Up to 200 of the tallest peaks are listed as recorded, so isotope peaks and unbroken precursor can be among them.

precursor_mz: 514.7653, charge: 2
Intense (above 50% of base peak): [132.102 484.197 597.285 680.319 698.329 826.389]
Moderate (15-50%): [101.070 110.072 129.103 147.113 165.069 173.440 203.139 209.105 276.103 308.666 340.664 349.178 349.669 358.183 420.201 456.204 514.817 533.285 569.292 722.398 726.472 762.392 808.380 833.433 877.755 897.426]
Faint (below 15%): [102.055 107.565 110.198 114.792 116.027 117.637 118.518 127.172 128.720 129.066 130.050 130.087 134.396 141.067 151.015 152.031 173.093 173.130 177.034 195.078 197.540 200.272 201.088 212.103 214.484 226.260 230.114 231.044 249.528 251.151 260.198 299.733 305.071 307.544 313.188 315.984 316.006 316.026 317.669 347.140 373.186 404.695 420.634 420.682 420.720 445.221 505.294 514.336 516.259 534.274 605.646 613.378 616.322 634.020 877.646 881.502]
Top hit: M(ox)QAHITQAL (prob. 0.99)
Mods: oxidation on M1
Molecular formula: C43H73N13O14S
Error: +3.9 ppm
Explained intensity: 61%
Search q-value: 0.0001
Protein's organism: Homo sapiens
Measured neutral mass: 1027.516 Da
Order not fixed by the main ion series: M1-Q2
Matched peaks: y_1 +L = 132.102, y_2 +A = 203.139, b_2 +M(ox)Q = 276.103, b_3 +A = 347.140, b_4 +H = 484.197, b_5 +I = 597.285, b_6 +T = 698.329, b_6²⁺ = 349.669, b_7 +Q = 826.389, b_8 +A = 897.426, y_3-H2O = 313.188, b_2-CH4SO = 212.103, b_4-CH4SO = 420.201, b_5-CH4SO = 533.285, b_6-H2O = 680.319, b_6-H2O²⁺ = 340.664, b_7-CH4SO = 762.392, b_7-H2O = 808.380, b_7-H2O²⁺ = 404.695, b_8-CH4SO = 833.433, a_4 = 456.204, a_5 = 569.292, int(AH) = 209.105, int(TQ) = 230.114, int(HI) = 251.151, immonium Q = 101.070, immonium H = 110.072

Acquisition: Material from Homo sapiens was analysed. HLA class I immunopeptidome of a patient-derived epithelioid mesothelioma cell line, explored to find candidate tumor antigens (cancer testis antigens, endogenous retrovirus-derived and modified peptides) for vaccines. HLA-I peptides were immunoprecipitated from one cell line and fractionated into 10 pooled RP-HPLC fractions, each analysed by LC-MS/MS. Which protease was used? None; the peptides were measured undigested. Tandem mass spectra were obtained on Orbitrap Fusion.